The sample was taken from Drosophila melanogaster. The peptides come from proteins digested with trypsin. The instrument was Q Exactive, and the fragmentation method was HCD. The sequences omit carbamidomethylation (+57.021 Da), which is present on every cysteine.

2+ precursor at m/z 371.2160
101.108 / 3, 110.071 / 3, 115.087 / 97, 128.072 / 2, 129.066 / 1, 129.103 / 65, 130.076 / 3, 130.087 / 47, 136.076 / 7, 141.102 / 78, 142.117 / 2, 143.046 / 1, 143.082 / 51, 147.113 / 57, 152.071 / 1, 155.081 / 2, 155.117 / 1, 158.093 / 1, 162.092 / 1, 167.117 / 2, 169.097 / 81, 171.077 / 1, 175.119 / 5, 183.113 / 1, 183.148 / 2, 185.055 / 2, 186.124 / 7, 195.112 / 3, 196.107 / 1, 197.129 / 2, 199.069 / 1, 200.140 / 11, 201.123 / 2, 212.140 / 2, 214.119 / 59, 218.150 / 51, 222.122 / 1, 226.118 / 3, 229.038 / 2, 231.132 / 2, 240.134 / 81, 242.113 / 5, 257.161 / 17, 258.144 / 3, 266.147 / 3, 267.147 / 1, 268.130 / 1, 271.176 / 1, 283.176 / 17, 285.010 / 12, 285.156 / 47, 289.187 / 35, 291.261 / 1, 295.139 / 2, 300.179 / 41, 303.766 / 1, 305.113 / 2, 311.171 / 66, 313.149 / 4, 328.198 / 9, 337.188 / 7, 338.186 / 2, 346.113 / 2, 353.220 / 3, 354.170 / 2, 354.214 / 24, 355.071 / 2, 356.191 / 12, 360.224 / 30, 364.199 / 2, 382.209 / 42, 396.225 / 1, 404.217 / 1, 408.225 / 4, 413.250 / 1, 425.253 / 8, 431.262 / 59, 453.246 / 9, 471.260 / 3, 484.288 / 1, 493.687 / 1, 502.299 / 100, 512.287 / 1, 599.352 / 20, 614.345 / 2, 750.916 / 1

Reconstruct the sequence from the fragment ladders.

A precursor at m/z 371.2160 with charge 2+ means a neutral mass of 740.417 Da.

y ions in order from the C-terminus, measured from water plus a proton (19.018):
y1 147.113: +128.095 = K
y2 218.150: +71.037 = A
y3 289.187: +71.037 = A
y4 360.224: +71.037 = A
y5 431.262: +71.038 = A
y6 502.299: +71.037 = A
y7 599.352: +97.053 = P
Delta (MH+ - last y): 142.07 = perhaps A + A

Reading from the N-terminal end, the b series starts at a proton (1.007):
b2 143.082: +142.075 = perhaps A + A
b3 240.134: +97.052 = P
b4 311.171: +71.037 = A
b5 382.209: +71.038 = A
b6 453.246: +71.037 = A
The last b ion falls 270.17 short of MH+ minus water, which corresponds to a gap, left open

What the steps support is [142.075 Da]PAAAAAK; they leave the rest open.

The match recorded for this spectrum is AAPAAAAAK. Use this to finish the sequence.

142.075 = AA (calculated 142.074)
The peptide's calculated mass is 740.418 Da.

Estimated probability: 99%
Annotation: {"y1": 147.113, "y2": 218.150, "y3": 289.187, "y4": 360.224, "y5": 431.262, "y6": 502.299, "y7": 599.352, "y7^2": 300.179, "b2": 143.082, "b3": 240.134, "b4": 311.171, "b5": 382.209, "b6": 453.246, "y1-18": 129.103, "y1-17": 130.087, "y2-18": 200.140, "y2-17": 201.123, "y3-18": 271.176, "b3-18": 222.122, "b5-18": 364.199, "a2": 115.087, "a3": 212.140, "a4": 283.176, "a5": 354.214, "a6": 425.253, "int AP-28": 141.102, "int AP": 169.097, "int AAA": 214.119, "int AAAA": 285.156, "imm. K": 101.108}